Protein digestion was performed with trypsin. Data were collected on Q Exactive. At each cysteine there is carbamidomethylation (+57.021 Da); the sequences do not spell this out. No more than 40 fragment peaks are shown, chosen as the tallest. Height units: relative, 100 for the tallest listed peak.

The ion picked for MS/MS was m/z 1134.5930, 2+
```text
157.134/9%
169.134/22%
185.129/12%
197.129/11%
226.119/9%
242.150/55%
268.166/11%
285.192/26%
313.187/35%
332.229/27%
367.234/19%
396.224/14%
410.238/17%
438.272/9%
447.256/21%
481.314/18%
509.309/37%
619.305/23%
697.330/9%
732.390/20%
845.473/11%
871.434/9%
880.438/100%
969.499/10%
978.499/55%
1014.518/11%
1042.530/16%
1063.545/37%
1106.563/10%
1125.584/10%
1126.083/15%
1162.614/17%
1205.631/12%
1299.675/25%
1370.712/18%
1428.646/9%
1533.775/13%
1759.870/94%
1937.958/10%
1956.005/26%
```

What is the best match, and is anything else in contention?
ALGAPVPEYAHVSMILGDDGKK, 99%

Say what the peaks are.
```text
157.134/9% a2
169.134/22% int PV-CO
185.129/12% b2
197.129/11% int PV
226.119/9% int GAP
242.150/55% b3
268.166/11% int APV
285.192/26% a4
313.187/35% b4
332.229/27% y3
367.234/19% n/a
396.224/14% n/a
410.238/17% b5
438.272/9% n/a
447.256/21% y4
481.314/18% a6
509.309/37% b6
619.305/23% y6
697.330/9% int PEYAHV
732.390/20% y7
845.473/11% y8
871.434/9% y16-H2O 2+
880.438/100% y16 2+
969.499/10% b10
978.499/55% y18 2+
1014.518/11% n/a
1042.530/16% y20 2+
1063.545/37% y10
1106.563/10% b11
1125.584/10% p-H2O 2+
1126.083/15% p-NH3 2+
1162.614/17% y11
1205.631/12% b12
1299.675/25% y12
1370.712/18% y13
1428.646/9% n/a
1533.775/13% y14
1759.870/94% y16
1937.958/10% n/a
1956.005/26% y18
```